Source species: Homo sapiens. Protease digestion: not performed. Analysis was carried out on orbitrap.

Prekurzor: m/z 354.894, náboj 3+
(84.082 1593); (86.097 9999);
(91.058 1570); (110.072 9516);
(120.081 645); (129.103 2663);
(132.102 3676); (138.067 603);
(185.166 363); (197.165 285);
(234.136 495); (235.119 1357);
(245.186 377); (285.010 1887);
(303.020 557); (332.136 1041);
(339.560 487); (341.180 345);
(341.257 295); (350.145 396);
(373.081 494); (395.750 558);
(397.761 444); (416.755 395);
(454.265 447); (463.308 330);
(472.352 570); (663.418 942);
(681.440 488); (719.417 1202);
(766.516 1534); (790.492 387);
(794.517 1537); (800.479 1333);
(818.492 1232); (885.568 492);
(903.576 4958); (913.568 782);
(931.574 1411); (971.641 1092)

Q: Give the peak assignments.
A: 84.08: imm(K-NH3); 86.10: imm(L/I); 110.07: imm(H); 132.10: y1; 235.12: b2; 245.19: y2; 332.14: b3-H2O; 341.18: internal PDK; 341.26: internal LKV; 350.15: b3; 454.27: internal PDKL; 463.31: y8 2+; 472.35: y4; 719.42: b6; 790.49: a7; 800.48: b7-H2O; 818.49: b7; 903.58: a8; 913.57: b8-H2O; 931.57: b8

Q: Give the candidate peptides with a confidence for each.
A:
  HPDKLKVLL: secure

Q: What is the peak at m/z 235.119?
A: It is b2 at m/z 235.119: the first 2 residues (HP), charge 1+.

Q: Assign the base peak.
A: The peak at m/z 86.097 comes from imm(L/I), that is, the immonium ion of leucine or isoleucine.

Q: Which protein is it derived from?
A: General transcription factor 3C polypeptide 5 (GTF3C5, Q9Y5Q8), residues 276 to 284.